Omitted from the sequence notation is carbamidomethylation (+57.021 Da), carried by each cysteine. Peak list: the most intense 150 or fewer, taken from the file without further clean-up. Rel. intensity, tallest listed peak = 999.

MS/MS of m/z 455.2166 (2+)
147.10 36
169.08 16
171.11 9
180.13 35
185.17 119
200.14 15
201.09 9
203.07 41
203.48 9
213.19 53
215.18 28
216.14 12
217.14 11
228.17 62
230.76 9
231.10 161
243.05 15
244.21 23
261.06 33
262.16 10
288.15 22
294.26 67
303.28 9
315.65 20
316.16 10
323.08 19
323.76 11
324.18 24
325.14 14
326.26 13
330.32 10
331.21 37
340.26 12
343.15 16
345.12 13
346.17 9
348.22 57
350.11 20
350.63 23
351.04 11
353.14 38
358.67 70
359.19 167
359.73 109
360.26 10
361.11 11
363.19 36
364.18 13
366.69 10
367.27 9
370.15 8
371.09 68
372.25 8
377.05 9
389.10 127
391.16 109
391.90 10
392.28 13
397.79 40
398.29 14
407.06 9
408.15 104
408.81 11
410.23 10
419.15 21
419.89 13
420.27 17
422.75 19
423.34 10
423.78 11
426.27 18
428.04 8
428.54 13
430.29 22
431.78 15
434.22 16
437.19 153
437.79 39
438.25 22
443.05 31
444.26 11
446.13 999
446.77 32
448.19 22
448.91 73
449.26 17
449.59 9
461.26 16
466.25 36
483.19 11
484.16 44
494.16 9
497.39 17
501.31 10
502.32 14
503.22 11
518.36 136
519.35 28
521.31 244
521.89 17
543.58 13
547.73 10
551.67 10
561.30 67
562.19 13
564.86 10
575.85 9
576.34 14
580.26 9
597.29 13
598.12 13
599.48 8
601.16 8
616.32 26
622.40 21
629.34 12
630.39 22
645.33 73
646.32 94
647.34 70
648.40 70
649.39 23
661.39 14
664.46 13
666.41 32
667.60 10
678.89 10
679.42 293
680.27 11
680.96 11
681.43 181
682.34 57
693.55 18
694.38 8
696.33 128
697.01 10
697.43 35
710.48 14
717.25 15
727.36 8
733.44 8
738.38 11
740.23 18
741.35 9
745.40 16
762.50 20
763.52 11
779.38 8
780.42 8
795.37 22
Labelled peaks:
mz,ion
147.10,y1 +K
294.26,y2 +F
408.15,y3 +N
521.31,y4 +I
622.40,y5 +T
679.42,y6 +G
231.10,b2 +DD
288.15,b3 +G
389.10,b4 +T
616.32,b6 +IN
391.16,y3-NH3
371.09,b4-H2O
484.16,b5-H2O
203.07,a2
446.13,p-H2O²⁺
372.25,b4-H2O M+1
680.27,y6 M+1
Best hit: DDGTINFK
Conf.: very strong
Modifications: none | Molecular formula: C39H60N10O15 | Precursor error: -5.8 ppm | Share of listed intensity explained: 40% | Cleavages seen: 6 of 7 | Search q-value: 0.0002 | Protein's organism: Prymnesium parvum | Neutral mass: 908.419 Da

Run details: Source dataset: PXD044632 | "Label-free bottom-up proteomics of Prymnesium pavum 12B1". The analysed material came from Prymnesium parvum. Conditions of this sample: strain: 12B1; material: lyophilized cell pellet; extract: tryptic peptides (urea/SDS lysate). Proteins were digested with trypsin. Spectra were recorded on Orbitrap Fusion using CID fragmentation. Fragments were measured at unit resolution, so match them within 0.5 m/z.